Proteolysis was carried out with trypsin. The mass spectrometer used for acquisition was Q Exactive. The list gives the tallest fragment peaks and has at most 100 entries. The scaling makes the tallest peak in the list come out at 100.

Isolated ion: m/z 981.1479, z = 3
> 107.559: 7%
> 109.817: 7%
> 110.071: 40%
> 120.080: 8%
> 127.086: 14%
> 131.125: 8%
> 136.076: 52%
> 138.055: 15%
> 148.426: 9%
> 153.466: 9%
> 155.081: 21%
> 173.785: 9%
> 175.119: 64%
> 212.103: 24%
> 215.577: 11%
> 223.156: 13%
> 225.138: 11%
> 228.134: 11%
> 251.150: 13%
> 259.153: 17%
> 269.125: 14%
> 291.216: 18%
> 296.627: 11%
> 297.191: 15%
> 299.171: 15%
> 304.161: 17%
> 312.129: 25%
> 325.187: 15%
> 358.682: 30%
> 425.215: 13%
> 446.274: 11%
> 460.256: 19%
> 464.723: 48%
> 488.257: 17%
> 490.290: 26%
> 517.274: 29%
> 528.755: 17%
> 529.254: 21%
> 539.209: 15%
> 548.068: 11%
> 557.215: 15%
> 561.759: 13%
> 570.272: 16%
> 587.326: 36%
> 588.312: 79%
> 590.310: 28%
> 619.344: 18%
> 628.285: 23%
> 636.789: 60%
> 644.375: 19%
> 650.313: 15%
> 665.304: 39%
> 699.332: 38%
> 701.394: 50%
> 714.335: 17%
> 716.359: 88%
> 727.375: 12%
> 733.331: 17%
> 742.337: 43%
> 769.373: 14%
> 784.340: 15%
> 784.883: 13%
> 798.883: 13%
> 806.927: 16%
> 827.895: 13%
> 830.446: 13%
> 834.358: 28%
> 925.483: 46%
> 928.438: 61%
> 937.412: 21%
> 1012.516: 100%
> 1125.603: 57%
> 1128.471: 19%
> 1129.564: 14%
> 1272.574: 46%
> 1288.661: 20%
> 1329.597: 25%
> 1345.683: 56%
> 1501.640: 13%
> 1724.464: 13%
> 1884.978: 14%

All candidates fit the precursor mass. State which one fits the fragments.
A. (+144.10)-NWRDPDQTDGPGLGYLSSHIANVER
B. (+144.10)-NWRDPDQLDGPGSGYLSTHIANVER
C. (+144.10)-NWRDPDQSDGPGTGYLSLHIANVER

Option A: (+144.10)-NWRDPDQTDGPGLGYLSSHIANVER. For the b and y ions, the match counts are 23 for A, 11 for B and 11 for C.

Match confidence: very strong, 99%
Peaks accounted for: 110.07 = imm(H), 127.09 = internal GP-CO, 136.08 = imm(Y), 155.08 = internal GP, 175.12 = y1, 212.10 = internal GPG, 223.16 = internal HI-CO, 228.13 = internal GLG, 251.15 = internal HI, 259.15 = b1, 299.17 = internal IAN, 304.16 = y2, 312.13 = internal SSH, 325.19 = internal GPGL, 358.68 = b4++, 425.22 = internal LSSH, 464.72 = b6++, 517.27 = y4, 528.76 = b7++, 529.25 = b7++ isotope, 570.27 = b8-H2O++, 588.31 = y5, 636.79 = b9++, 665.30 = b10++, 699.33 = b4-NH3, 701.39 = y6, 716.36 = b4, 733.33 = b12-H2O++, 742.34 = b12++, 798.88 = b13++, 806.93 = y15++, 925.48 = y8, 928.44 = b6, 1012.52 = y9, 1125.60 = y10, 1272.57 = b9, 1288.66 = y11, 1329.60 = b10, 1345.68 = y12